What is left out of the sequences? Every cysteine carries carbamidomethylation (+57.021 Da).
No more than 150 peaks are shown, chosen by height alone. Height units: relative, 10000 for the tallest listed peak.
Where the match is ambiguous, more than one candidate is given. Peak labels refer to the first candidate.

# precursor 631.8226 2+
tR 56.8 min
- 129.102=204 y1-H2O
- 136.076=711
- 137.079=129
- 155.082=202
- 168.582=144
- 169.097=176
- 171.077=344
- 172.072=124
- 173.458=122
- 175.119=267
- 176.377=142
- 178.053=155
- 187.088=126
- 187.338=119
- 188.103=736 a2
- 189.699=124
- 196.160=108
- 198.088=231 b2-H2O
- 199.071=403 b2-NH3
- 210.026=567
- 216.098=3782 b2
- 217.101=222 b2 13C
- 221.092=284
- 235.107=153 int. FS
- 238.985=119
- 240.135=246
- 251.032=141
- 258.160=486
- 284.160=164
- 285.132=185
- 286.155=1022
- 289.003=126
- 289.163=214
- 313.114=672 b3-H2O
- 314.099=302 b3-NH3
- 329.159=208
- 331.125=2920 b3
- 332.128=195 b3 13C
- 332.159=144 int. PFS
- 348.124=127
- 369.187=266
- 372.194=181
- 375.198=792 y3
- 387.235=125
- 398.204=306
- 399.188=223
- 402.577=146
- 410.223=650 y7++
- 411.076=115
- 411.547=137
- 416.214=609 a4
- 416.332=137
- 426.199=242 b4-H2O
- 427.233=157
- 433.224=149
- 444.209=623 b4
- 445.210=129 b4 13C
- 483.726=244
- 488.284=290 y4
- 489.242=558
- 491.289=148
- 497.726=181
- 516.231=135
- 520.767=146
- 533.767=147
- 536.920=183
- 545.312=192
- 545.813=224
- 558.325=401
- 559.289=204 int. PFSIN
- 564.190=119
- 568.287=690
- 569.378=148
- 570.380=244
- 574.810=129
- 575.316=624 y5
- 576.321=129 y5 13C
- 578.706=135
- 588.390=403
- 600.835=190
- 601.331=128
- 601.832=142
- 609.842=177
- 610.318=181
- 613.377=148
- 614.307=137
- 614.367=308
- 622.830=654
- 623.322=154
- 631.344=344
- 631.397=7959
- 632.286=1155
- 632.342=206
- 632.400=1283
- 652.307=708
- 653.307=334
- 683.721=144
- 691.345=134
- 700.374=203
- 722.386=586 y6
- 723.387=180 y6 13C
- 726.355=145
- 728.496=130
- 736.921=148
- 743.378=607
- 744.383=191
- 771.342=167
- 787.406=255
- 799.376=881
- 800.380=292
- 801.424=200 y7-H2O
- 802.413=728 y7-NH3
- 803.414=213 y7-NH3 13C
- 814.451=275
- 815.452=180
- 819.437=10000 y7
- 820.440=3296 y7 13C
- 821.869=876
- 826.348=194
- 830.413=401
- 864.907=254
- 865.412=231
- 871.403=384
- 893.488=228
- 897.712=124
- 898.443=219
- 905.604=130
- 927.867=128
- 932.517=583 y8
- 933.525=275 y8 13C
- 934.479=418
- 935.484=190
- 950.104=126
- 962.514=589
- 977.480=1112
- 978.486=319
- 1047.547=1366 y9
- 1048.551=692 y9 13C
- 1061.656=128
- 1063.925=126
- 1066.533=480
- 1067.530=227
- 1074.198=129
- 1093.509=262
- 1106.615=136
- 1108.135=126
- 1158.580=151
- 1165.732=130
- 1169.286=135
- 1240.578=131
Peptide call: NTDIPFSINNK - confident
Modified residues: none | Elemental formula: C55H87N15O19 | Calculated monoisotopic mass: 1261.6303 Da | Mass error: +0.3 ppm | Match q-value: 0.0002 | From protein: Bifunctional protein PyrR (pyrR, Q3ZY75) | Taxon: Dehalococcoides mccartyi
Further peaks fit a co-eluting peptide: YGENPHQPAVFYAENR (3+, m/z 631.30): 175.119 y1, 221.092 b2, 289.163 y2, 489.242 y4, 652.307 y5, 799.376 y6, 826.348 b7, 898.443 y7, 1066.533 y9, 1093.509 b10, 1240.578 b11

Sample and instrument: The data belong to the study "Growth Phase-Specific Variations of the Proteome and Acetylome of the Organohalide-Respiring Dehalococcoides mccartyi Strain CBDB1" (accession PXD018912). Sample: Dehalococcoides mccartyi CBDB1. Proteolysis was carried out with trypsin.